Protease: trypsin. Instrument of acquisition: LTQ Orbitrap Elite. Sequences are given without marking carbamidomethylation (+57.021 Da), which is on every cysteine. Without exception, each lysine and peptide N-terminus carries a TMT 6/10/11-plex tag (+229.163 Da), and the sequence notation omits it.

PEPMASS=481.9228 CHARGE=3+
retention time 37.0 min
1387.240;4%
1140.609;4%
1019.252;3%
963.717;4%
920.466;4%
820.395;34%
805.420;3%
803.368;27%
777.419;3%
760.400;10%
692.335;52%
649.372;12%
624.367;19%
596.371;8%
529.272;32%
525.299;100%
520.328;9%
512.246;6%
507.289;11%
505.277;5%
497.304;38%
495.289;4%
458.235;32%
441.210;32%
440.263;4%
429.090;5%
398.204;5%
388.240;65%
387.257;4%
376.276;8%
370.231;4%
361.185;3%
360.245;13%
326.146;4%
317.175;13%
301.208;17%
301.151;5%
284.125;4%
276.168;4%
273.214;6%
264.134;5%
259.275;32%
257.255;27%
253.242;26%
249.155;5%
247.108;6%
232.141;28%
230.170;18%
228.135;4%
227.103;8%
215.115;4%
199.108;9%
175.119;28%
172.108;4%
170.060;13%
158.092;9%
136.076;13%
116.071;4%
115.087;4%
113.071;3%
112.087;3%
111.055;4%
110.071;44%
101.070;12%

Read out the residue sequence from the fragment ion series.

With m/z 481.9228 and charge 3+, the precursor has a neutral mass of 1442.747 Da.

y ladder, read from the C-terminal end, beginning with water plus a proton (19.018):
y1 175.119: +156.101 = R
y2 232.141: +57.022 = G
y3 361.185: +129.044 = E
y4 458.235: +97.050 = P
y5 529.272: +71.037 = A
y6 692.335: +163.063 = Y
y7 820.395: +128.060 = Q
Going from the last y ion to the whole peptide (MH+): 623.36 = a stretch that the mass alone does not identify

b series | from N-terminus | start H+ (1.007):
b1 301.208: +300.201 = A with the terminal +229.16
b2 388.240: +87.032 = S
b3 525.299: +137.059 = H
b4 624.367: +99.068 = V

The peptide matched here is ASHVQYAPEGR; its mass is calculated as 1442.747 Da.

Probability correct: 0.99
Peak assignments: 175.12: y1 +R, 232.14: y2 +G, 361.19: y3 +E, 458.24: y4 +P, 529.27: y5 +A, 692.34: y6 +Y, 820.40: y7 +Q, 301.21: b1 +A, 388.24: b2 +S, 525.30: b3 +H, 624.37: b4 +V, 158.09: y1-NH3, 215.12: y2-NH3, 441.21: y4-NH3, 512.25: y5-NH3, 803.37: y7-NH3, 370.23: b2-H2O, 507.29: b3-H2O, 273.21: a1, 360.25: a2, 497.30: a3, 596.37: a4, 199.11: internal PE-CO, 227.10: internal PE, 228.14: internal VQ, 284.13: internal PEG, 101.07: Q immonium, 110.07: H immonium, 112.09: R-NH3 immonium, 136.08: Y immonium, 230.17: tag ion